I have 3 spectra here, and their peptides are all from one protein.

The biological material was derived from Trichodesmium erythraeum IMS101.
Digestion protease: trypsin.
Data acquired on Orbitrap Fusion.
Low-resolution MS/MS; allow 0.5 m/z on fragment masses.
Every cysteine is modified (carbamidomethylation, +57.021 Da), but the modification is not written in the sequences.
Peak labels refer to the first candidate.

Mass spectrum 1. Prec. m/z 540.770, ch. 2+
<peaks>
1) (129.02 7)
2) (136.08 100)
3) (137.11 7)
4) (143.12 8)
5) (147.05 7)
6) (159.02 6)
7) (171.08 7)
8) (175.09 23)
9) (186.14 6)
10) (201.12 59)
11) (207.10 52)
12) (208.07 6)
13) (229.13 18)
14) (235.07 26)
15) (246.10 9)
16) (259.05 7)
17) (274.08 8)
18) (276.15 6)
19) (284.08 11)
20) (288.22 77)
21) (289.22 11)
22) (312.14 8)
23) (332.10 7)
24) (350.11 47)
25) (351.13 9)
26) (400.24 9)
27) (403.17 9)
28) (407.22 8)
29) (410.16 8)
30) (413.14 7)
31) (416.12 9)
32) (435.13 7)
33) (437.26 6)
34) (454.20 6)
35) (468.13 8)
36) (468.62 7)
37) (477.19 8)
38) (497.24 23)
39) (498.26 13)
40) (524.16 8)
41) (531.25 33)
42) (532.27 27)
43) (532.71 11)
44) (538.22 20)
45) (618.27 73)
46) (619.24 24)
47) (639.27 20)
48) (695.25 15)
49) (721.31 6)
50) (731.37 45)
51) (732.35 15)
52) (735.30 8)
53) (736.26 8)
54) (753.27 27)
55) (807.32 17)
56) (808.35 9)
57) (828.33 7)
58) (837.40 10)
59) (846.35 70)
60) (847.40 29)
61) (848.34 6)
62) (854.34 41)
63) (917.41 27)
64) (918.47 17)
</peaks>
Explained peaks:
175.09 → y1
288.22 → y2
403.17 → y3
531.25 → y5
618.27 → y6
731.37 → y7
846.35 → y8
917.41 → y9
235.07 → b2
350.11 → b3
828.33 → y8-H2O
332.10 → b3-H2O
207.10 → a2
435.13 → a4
351.13 → b3 iso1
619.24 → y6 iso1
732.35 → y7 iso1
847.40 → y8 iso1
918.47 → y9 iso1
Rank 1: YADLSGADLR (prob. 99%)

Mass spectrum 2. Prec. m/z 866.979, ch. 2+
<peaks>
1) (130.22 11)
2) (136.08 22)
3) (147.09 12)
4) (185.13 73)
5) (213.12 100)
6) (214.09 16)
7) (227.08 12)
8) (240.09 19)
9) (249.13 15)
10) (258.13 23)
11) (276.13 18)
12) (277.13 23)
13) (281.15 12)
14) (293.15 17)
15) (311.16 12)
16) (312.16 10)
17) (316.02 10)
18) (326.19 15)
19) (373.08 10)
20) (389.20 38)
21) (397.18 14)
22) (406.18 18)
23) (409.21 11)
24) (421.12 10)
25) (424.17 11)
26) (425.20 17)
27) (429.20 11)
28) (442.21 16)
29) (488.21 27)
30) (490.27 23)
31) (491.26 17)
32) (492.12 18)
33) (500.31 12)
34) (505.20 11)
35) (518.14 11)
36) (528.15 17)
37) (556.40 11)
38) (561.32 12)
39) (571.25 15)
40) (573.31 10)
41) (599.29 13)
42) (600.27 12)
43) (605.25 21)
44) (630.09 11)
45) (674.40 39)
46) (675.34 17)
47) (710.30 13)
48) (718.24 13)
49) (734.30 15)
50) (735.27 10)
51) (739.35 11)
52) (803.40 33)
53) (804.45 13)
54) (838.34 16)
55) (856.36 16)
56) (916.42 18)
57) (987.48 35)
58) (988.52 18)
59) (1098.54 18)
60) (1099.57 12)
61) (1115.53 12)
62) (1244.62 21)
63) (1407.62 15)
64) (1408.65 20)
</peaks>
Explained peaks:
147.09 → y1
276.13 → y2
389.20 → y3
488.21 → y4
674.40 → y5
803.40 → y6
916.42 → y7
987.48 → y8
1115.53 → y9
1244.62 → y10
1407.62 → y11
213.12 → b2
326.19 → b3
258.13 → y2-H2O
1098.54 → y9-NH3
185.13 → a2
136.08 → imm. Y
675.34 → y5 iso1
804.45 → y6 iso1
988.52 → y8 iso1
1099.57 → y9-NH3 iso1
Rank 1: VLIYEQALEWVLEK (prob. 99%)

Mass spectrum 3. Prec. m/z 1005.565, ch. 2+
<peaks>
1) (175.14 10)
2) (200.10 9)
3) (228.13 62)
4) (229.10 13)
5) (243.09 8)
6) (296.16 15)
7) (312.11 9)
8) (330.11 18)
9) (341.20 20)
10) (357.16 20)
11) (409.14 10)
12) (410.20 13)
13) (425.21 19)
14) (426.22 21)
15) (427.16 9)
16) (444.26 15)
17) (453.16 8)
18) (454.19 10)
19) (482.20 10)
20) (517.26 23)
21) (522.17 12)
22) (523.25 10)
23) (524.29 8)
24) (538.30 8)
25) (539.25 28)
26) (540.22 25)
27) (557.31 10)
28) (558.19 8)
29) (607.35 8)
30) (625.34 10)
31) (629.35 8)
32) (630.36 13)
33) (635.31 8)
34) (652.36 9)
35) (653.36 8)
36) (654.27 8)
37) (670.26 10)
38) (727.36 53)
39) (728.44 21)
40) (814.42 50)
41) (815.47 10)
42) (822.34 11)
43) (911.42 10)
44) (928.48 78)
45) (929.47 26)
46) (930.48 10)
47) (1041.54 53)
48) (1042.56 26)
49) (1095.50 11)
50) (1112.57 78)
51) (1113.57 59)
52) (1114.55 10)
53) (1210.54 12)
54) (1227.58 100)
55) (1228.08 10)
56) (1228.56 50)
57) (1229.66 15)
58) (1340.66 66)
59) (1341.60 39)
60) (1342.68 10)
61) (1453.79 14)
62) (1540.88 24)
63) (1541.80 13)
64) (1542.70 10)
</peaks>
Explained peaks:
175.14 → y1
517.26 → y5
630.36 → y6
727.36 → y7
814.42 → y8
928.48 → y9
1041.54 → y10
1112.57 → y11
1227.58 → y12
1340.66 → y13
1453.79 → y14
1540.88 → y15
228.13 → b2
341.20 → b3
557.31 → b5
670.26 → b6
911.42 → y9-NH3
453.16 → b4-NH3
539.25 → b5-H2O
652.36 → b6-H2O
200.10 → a2
728.44 → y7 iso1
815.47 → y8 iso1
929.47 → y9 iso1
1042.56 → y10 iso1
1113.57 → y11 iso1
1341.60 → y13 iso1
1541.80 → y15 iso1
Rank 1: INIESLLDALNSPLGSVVR (prob. 99%)

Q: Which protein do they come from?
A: Pentapeptide repeat (Tery_0271, Q119S0).

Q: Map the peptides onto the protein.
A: INIESLLDALNSPLGSVVR (51-69), VLIYEQALEWVLEK (536-549), YADLSGADLR (959-968).

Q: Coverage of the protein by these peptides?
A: 4% of the sequence (43 out of 1033 residues).